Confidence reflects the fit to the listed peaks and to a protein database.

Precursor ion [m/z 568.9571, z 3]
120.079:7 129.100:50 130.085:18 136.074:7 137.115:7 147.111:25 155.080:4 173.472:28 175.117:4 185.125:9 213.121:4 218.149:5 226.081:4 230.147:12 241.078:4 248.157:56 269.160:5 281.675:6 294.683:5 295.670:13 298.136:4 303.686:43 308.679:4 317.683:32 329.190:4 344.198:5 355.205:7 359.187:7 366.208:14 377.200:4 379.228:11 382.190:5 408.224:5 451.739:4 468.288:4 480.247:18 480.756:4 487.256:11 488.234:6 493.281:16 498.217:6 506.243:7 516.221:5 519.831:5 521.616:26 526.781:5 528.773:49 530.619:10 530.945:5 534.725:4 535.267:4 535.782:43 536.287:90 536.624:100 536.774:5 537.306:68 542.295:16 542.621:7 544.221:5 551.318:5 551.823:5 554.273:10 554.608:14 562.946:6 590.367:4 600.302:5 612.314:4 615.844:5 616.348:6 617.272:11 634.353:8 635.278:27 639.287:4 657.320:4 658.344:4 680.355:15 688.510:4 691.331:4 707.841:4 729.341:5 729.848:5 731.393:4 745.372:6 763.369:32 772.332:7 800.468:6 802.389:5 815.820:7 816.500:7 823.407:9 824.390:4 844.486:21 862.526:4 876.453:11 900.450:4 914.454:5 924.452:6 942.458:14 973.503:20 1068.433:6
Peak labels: y1-H2O+ = 129.100, y1-NH3+ = 130.085, y1+ = 147.111, y2-H2O+ = 230.147, y2+ = 248.157, b5-H3PO4++ = 269.160, b6-H3PO4++ = 317.683, b3+ = 355.205, y3-H2O+ = 359.187, b7-H3PO4++ = 366.208, y3+ = 377.200, y6++ = 382.190, b4+ = 468.288, y8++ = 487.256, y4-H2O+ = 488.234, y4+ = 506.243, int KEEE = 516.221, b9-H2O++ = 526.781, y13+++ = 535.267, b9++ = 535.782, parent-H3PO4+++ = 536.287, parent-H3PO4+++ iso1 = 536.624, b5-H3PO4+ = 537.306, b10-H3PO4++ = 551.318, b10-H3PO4++ iso1 = 551.823, parent-H2O+++ = 562.946, b10++ = 600.302, b11-H3PO4++ = 615.844, b11-H3PO4++ iso1 = 616.348, b5-H2O+ = 617.272, b6-H3PO4+ = 634.353, b5+ = 635.278, b12-H3PO4++ = 680.355, b12++ = 729.341, b12++ iso1 = 729.848, b7-H3PO4+ = 731.393, y6-H2O+ = 745.372, y6+ = 763.369, y13++ = 802.389, b8-H3PO4+ = 844.486, y7+ = 876.453, b8-H2O+ = 924.452, b8+ = 942.458, y8+ = 973.503
Call: TPRIS[Phospho]PPIKEEETK - 99%
Precursor mass error: -0.0 ppm
Protein match: Zinc finger CCCH domain-containing protein 14 (ZC3H14, Q6PJT7)
Protein's organism: Homo sapiens
Precursor neutral mass: 1703.849 Da
Residues the ladder does not order: P2-R3

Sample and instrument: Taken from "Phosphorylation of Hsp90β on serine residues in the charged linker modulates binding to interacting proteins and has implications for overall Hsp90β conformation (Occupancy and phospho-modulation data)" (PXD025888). The material is from Homo sapiens. Mass spectrometer: Orbitrap Fusion.